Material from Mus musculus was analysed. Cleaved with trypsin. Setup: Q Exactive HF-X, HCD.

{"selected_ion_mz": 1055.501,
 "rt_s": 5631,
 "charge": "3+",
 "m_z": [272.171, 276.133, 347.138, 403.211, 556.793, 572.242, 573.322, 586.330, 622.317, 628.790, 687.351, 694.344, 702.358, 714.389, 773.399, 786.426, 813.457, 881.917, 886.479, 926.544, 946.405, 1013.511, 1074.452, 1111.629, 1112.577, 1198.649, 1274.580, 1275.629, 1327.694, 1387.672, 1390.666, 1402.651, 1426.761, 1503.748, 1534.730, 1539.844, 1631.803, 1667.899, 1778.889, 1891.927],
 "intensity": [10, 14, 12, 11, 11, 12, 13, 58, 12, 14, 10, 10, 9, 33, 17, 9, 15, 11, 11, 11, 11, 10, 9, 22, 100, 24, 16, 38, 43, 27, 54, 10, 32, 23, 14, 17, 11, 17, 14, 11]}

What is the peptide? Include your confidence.
#1 (-17.03)-QRDTEM(+15.99)GQQSLLFQIDYPEIAEGIMPR	high

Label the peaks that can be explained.
272.171 [y2]; 276.133 [internal FQ]; 403.211 [y3]; 556.793 [y10²⁺]; 573.322 [y5]; 702.358 [y6]; 773.399 [y7]; 886.479 [y8]; 1112.577 [y10]; 1275.629 [y11]; 1390.666 [y12]; 1503.748 [y13]; 1631.803 [y14]; 1778.889 [y15]